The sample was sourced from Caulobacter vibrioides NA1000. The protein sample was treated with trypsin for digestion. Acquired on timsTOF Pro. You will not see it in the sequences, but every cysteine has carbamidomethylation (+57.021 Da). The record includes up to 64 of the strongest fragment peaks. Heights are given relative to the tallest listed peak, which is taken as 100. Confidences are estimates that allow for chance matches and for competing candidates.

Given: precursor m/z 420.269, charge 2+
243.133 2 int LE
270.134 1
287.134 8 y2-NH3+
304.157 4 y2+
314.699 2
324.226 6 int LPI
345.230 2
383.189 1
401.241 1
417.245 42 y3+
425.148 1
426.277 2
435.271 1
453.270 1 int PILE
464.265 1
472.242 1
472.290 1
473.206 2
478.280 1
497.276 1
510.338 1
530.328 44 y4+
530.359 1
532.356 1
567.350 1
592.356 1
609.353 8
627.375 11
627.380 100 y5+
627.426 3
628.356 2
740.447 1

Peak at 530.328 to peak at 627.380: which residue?
The residue matching the gap of 97.052 is proline (P), residue mass 97.053.

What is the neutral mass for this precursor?
838.523 Da; that is (m/z − 1.00728) times 2.

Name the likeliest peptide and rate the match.
VLPILER (confidence 0.90)

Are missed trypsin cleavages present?
Zero.

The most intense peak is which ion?
The peak at m/z 627.380 is assigned to y5+, which represents the last 5 residues (PILER), charge 1+.

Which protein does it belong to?
NAD-specific glutamate dehydrogenase GdhZ (gdhZ, A0A0H3C571), residues 566 to 572.

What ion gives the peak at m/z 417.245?
That peak, m/z 417.245, is y3+: the last 3 residues (LER), charge 1+.